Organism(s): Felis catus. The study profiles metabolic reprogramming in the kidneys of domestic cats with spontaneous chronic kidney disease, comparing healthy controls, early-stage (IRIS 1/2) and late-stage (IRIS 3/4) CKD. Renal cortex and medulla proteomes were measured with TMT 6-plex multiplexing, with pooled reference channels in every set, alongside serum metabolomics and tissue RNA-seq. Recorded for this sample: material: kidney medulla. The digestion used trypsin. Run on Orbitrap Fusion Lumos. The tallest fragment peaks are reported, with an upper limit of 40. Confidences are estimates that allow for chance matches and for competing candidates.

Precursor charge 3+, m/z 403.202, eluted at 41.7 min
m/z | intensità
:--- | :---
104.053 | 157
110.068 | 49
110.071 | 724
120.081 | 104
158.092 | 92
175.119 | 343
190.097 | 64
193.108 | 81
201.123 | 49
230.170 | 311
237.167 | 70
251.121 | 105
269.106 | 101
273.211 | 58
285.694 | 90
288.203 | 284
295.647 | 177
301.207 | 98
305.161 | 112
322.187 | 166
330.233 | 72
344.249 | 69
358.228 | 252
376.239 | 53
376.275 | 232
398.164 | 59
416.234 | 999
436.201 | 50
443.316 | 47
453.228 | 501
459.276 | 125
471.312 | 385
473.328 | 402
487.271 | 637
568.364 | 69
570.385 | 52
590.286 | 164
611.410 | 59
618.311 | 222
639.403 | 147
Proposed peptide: (tmt)-ADAMHMFR [99%]
Chemical formula: C49[13C]4H83N14[15N]O13S2
Bond coverage: 7 of 7
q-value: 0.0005
Protein match: Sodium/mannose cotransporter SLC5A10 (SPNS2, A0ABI7Y037)
Position in protein: 403-410
What each peak is:
- 104.053: imm. M
- 110.071: imm. H
- 120.081: imm. F
- 158.092: y1-17
- 175.119: y1
- 230.170: cleaved tag
- 269.106: int(MH)
- 273.211: a1
- 295.647: y4(2+)
- 301.207: b1
- 305.161: y2-17
- 322.187: y2
- 416.234: b2
- 436.201: y3-17
- 453.228: y3
- 459.276: a3
- 487.271: b3
- 590.286: y4
- 618.311: b4